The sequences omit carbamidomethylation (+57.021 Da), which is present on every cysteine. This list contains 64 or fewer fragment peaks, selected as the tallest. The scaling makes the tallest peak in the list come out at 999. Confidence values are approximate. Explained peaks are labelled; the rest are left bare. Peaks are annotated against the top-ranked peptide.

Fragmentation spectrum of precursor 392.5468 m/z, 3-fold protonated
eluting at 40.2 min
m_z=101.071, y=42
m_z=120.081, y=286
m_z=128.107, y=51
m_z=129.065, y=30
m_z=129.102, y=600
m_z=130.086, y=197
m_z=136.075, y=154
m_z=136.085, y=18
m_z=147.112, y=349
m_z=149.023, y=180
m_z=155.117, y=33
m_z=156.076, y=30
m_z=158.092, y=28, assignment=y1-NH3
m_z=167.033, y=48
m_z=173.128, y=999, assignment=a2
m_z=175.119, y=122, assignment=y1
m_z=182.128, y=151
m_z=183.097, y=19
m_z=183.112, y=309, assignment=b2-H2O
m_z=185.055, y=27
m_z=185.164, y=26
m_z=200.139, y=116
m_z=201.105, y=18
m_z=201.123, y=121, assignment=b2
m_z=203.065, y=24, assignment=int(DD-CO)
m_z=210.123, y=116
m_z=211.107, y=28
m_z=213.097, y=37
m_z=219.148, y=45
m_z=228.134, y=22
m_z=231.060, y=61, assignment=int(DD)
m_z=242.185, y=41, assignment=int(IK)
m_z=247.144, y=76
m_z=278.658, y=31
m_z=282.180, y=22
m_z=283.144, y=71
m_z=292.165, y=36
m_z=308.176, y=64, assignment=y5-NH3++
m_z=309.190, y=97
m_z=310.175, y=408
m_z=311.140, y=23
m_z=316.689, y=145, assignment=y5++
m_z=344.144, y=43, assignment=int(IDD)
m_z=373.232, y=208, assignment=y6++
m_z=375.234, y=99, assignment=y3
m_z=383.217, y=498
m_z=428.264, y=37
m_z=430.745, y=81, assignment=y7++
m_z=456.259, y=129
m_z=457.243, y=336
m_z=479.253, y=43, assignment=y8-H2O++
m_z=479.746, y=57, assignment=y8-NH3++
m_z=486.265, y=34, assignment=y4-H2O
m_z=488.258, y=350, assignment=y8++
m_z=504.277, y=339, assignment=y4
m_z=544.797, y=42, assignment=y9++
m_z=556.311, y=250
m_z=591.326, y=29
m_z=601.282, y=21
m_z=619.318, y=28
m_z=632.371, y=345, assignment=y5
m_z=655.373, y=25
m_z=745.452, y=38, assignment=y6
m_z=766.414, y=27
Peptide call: SIDDIKETVR
Certainty: 99%
Mods: none
Elemental formula: C49H86N14O19
Theoretical neutral mass: 1174.6194 Da
Share of listed intensity explained: 43%
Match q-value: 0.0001
Protein's organism: Marchantia polymorpha

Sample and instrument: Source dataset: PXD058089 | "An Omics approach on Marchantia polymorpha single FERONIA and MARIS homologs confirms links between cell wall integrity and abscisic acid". The sample was sourced from Marchantia polymorpha. The sample: run type: fraction series; material: thallus with rhizoids; pooled conditions: Tak-1, Tak-2, Mpfer-1, Mpmri-1; extract: strong cation exchange fractionation; fraction: SCX fraction 7. The enzyme used for digestion was trypsin. MS/MS on Q Exactive Plus, fragmentation by HCD.